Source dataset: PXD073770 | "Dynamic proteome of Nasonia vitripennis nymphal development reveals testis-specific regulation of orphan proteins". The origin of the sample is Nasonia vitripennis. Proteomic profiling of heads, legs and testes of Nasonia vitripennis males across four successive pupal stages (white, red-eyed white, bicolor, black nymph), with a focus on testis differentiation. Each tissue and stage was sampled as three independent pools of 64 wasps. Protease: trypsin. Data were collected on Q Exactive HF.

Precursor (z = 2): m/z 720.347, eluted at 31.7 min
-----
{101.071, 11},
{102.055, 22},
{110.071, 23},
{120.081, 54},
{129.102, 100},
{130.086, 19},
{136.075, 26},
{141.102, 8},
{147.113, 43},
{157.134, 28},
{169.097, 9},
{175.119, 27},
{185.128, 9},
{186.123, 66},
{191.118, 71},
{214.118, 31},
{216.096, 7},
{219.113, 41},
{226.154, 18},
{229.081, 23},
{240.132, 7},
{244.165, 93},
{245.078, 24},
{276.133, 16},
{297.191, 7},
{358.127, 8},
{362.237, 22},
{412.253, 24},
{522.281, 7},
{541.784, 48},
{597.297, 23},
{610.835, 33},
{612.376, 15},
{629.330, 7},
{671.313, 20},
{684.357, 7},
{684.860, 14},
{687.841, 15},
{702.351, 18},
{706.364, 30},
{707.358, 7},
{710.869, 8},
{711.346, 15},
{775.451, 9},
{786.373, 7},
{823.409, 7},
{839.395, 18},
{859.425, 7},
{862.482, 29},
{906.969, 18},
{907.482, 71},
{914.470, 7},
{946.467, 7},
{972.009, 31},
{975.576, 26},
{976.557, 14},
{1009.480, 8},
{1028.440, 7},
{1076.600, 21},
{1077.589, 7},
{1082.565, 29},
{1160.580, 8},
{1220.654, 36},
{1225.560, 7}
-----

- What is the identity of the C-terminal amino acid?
  K, that is, lysine.

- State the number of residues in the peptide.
  13 residues long.

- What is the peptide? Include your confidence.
  [Acetyl]-ADEPAKNEMPAPK [0.99]

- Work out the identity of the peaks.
  147.113 [y1] | 244.165 [y2] | 412.253 [y4] | 786.373 [y7] | 914.470 [y8] | 1082.565 [y10] | 541.784 [y10^2+] | 229.081 [b2] | 358.127 [b3] | 1028.440 [b9] | 129.102 [y1-18] | 130.086 [y1-17] | 226.154 [y2-18] | 297.191 [y3-18] | 597.297 [y11-18^2+] | 711.346 [precursor-18^2+] | 671.313 [internal PAKNEM] | 102.055 [Imm-E]

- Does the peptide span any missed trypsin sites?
  Missed after K6; count 1.

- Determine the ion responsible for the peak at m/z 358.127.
  The ion at m/z 358.127 is b3, corresponding to the first 3 residues (ADE), charge 1+.